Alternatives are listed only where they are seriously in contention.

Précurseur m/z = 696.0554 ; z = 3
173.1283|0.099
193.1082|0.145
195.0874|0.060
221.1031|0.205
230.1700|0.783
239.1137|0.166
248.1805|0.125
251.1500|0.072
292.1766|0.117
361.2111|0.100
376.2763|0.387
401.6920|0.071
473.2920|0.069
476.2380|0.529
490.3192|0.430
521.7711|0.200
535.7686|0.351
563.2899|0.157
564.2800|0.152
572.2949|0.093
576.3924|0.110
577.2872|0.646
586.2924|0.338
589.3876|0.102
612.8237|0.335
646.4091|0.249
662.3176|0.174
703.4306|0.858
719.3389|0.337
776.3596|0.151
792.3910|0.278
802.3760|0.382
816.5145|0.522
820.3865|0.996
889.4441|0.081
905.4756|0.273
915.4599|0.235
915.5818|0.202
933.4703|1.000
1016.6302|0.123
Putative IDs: {"[+229.1629]-MDWGTLHTVIGGVNK[+229.1629]": 0.99}
PTMs: a TMT 6/10/11-plex tag on the N-terminus and a TMT 6/10/11-plex tag on K15
Molecular formula: C88[13C]8H154N22[15N]2O25S
Calculated mass: 2085.1447 Da
Mass error: -0.1 ppm
Share of listed intensity explained: 84%
Bonds covered: 14 of 14
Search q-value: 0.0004
From protein: Gap junction protein (Gjb6, A6KHB2)
Position in protein: 1-15
Organism: Rattus norvegicus
Residues whose order the peaks leave open: none
Fragment ions: 376.28 [y1 +K[+229.1629]], 490.32 [y2 +N], 589.39 [y3 +V], 646.41 [y4 +G], 703.43 [y5 +G], 816.51 [y6 +I], 915.58 [y7 +V], 1016.63 [y8 +T], 361.21 [b1 +[+229.1629]-M], 476.24 [b2 +D], 662.32 [b3 +W], 719.34 [b4 +G], 820.39 [b5 +T], 933.47 [b6 +L], 535.77 [b7(2+) +H], 586.29 [b8(2+) +T], 473.29 [y2-17], 802.38 [b5-18], 915.46 [b6-18], 577.29 [b8-18(2+)], 792.39 [a5], 905.48 [a6], 221.10 [int. HT-18], 239.11 [int. HT], 251.15 [int. LH], 230.17 [intact tag]

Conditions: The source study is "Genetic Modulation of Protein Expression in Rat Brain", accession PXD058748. Origin (species): Rattus norvegicus. Experimental condition: material: whole brain. Digested with trypsin. Recorded with HCD fragmentation (instrument: Orbitrap Fusion).